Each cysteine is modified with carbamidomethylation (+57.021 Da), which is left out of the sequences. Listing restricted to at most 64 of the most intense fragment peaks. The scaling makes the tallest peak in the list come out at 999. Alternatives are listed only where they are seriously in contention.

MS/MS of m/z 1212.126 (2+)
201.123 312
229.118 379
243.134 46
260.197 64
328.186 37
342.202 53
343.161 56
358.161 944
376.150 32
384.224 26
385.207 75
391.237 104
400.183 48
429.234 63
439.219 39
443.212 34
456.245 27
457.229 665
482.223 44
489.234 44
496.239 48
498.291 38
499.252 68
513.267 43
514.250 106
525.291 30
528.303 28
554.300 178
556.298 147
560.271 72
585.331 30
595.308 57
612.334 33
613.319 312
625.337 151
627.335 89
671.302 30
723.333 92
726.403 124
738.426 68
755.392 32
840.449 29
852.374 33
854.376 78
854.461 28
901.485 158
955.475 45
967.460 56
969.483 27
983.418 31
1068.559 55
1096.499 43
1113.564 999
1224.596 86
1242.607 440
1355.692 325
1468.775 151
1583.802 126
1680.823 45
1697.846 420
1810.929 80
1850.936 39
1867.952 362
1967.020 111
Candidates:
* DIEVVGINDLLEPDYLAYMLK - 99%
Modifications: none
Formula: C111H175N23O35S
Bonds covered: 17 of 20
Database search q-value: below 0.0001
Residues the ladder does not order: D1-I2, P13-D14, L20-K21
Labelled peaks: 201.123 is a2+ | 229.118 is b2+ | 243.134 is int(IE) | 260.197 is y2+ | 328.186 is int(EVV) | 342.202 is int(IEV) | 343.161 is int(IND) | 358.161 is b3+ | 376.150 is int(PDY) | 384.224 is int(VGIN) | 385.207 is int(EVVG) | 391.237 is y3+ | 400.183 is int(GIND) | 429.234 is a4+ | 439.219 is b4-H2O+ | 456.245 is int(INDL) | 457.229 is b4+ | 489.234 is int(PDYL) | 528.303 is a5+ | 554.300 is y4+ | 556.298 is b5+ | 560.271 is int(PDYLA) | 595.308 is b6-H2O+ | 613.319 is b6+ | 625.337 is y5+ | 723.333 is int(PDYLAY) | 726.403 is b7+ | 738.426 is y6+ | 840.449 is b8+ | 901.485 is y7+ | 955.475 is b9+ | 1068.559 is b10+ | 1113.564 is y9+ | 1224.596 is y10-H2O+ | 1242.607 is y10+ | 1355.692 is y11+ | 1468.775 is y12+ | 1583.802 is y13+ | 1680.823 is y14-NH3+ | 1697.846 is y14+ | 1810.929 is y15+ | 1850.936 is y16-NH3+ | 1867.952 is y16+ | 1967.020 is y17+

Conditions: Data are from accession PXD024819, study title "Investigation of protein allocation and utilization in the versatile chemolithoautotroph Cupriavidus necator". The sample was taken from Cupriavidus necator H16. Conditions of this sample: strain: H16 (DSM 428); genome: GCA_000009285.2; material: whole cells; setting: chemostat steady state; medium: minimal medium, ammonium limitation (fructose carbon source); dilution rate: 0.25 per hour. The peptides result from digestion with trypsin. The peptide ions were fragmented by HCD; the mass spectrometer was Q Exactive HF.